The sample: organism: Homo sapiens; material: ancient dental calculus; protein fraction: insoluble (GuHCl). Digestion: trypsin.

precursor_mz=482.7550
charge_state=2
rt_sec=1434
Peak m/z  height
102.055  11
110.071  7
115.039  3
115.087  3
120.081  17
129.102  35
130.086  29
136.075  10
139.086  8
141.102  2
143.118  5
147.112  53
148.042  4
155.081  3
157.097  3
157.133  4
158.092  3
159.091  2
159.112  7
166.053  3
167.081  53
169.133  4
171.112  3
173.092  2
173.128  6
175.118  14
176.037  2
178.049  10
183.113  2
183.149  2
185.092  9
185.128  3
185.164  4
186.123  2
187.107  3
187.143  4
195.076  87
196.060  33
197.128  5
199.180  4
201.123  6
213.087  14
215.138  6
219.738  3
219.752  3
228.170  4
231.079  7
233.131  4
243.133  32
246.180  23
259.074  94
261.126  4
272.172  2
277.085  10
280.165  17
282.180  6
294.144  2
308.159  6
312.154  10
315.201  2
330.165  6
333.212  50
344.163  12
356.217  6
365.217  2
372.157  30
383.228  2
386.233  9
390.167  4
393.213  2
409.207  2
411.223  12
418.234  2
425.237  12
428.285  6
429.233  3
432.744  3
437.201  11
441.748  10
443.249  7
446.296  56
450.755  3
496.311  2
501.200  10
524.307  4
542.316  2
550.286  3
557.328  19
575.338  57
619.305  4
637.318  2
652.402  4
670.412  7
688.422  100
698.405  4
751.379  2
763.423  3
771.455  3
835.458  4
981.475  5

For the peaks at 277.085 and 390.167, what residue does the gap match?
The gap comes to 113.082. The residue that fits is leucine or isoleucine (L/I), residue mass 113.084.

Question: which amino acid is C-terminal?
Residue: lysine (K).

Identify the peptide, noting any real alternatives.
EM(+15.99)LELSVK
Conf.: very strong
Could also be: none

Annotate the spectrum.
147.112 [y1]; 246.180 [y2]; 333.212 [y3]; 446.296 [y4]; 575.338 [y5]; 688.422 [y6]; 835.458 [y7]; 418.234 [y7^2]; 277.085 [b2]; 390.167 [b3]; 129.102 [y1-18]; 130.086 [y1-17]; 228.170 [y2-18]; 315.201 [y3-18]; 428.285 [y4-18]; 215.138 [y4-17^2]; 557.328 [y5-18]; 670.412 [y6-18]; 771.455 [y7-64]; 386.233 [y7-64^2]; 213.087 [b2-64]; 259.074 [b2-18]; 372.157 [b3-18]; 501.200 [b4-18]; 102.055 [a1]; 450.755 [precursor-64^2]; 159.112 [int(SV-28)]; 173.128 [int(LS-28)]; 183.113 [int(LS-18)]; 187.107 [int(SV)]; 201.123 [int(LS)]; 233.131 [int(M(+15.99)L-28)]; 243.133 [int(LE)]; 261.126 [int(M(+15.99)L)]; 312.154 [int(ELS-18)]; 330.165 [int(ELS)]; 356.217 [int(LEL)]; 429.233 [int(ELSV)]; 443.249 [int(LELS)]

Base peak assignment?
m/z 688.422 corresponds to y6, i.e. the last 6 residues (LELSVK), charge 1+.

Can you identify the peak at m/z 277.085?
The signal at m/z 277.085 corresponds to b2, namely the first 2 residues (EM), charge 1+.

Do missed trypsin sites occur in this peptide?
None present.